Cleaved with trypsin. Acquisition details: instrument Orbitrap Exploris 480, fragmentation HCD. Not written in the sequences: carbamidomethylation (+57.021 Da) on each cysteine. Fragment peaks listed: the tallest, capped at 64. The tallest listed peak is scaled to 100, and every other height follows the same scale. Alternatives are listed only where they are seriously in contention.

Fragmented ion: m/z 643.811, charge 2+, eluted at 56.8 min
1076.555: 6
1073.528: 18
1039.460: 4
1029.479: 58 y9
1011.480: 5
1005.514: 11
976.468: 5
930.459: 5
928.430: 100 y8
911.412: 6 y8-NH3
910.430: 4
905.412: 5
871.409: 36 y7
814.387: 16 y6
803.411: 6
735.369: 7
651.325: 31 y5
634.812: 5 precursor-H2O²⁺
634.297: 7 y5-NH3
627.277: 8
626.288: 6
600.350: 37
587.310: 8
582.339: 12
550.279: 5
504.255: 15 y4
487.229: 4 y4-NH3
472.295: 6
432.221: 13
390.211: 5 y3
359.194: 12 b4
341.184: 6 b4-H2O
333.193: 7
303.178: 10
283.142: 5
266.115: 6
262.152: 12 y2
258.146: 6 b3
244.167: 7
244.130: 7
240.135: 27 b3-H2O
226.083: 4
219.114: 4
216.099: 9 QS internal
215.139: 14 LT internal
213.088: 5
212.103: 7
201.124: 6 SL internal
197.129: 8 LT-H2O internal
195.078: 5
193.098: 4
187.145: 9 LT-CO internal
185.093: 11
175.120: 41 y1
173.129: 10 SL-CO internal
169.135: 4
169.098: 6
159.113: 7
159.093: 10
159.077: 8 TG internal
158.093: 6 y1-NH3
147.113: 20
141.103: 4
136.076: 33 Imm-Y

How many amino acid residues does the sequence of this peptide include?
The peptide has 12 residues.

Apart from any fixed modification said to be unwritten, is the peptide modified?
No, none.

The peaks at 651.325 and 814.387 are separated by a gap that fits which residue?
A residue mass of 163.063, that of tyrosine (Y), matches the observed gap of 163.062.

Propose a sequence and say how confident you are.
GSLTGGYFNQSR
Estimated confidence: confident, 99%

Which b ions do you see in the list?
b3 and b4.

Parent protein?
Structural maintenance of chromosomes protein (A0A8R1WEN0), residues 663 to 674.

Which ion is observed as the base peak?
Ion y8 is the peak at m/z 928.430: the last 8 residues (GGYFNQSR), charge 1+.